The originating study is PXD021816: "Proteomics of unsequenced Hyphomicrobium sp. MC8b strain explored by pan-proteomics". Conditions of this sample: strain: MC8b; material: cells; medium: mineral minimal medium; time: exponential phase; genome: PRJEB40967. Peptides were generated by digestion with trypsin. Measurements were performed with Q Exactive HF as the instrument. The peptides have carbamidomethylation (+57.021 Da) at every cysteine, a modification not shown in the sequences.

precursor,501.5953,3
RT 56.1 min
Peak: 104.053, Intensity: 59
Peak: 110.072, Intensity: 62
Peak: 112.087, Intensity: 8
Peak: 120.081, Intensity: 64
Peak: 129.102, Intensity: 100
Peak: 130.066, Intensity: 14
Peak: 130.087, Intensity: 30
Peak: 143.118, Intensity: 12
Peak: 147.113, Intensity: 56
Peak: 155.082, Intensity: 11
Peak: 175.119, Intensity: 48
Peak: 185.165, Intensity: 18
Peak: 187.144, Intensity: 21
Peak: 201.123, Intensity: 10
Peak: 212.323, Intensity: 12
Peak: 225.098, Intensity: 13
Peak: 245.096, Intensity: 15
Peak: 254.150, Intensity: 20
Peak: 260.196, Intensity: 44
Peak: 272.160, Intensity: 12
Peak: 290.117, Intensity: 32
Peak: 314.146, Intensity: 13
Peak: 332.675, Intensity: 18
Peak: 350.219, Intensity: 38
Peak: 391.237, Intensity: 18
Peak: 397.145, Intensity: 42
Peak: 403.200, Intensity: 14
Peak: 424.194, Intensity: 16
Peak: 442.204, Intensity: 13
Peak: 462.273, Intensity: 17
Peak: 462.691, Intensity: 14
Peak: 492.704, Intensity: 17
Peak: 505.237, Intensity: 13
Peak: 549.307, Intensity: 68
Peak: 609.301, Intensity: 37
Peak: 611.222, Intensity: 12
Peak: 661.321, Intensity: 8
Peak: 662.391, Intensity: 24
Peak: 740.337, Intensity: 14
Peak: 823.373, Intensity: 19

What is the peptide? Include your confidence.
LVHSGDMTLSAMLK
Conf.: confident, 99%

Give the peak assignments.
104.053  imm M
110.072  imm H
129.102  y1-H2O
130.087  y1-NH3
147.113  y1
185.165  a2
201.123  int(LS)
225.098  int(HS)
254.150  int(LSA-H2O)
260.196  y2
272.160  int(LSA)
290.117  int(SAM)
350.219  b3
391.237  y3
397.145  int(HSGD)
403.200  int(LSAM)
462.273  y4
549.307  y5
609.301  b6
662.391  y6
740.337  b7
823.373  b8-H2O

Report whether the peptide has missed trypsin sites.
Zero missed sites.

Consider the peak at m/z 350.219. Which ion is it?
The peak at m/z 350.219 belongs to b3, i.e. the first 3 residues (LVH), charge 1+.

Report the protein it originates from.
Dihydroorotase (SAMN04488557_0978, A0A1I7N103, Hyphomicrobium facile), residues 352 to 365.

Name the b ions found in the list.
b3, b6 and b7.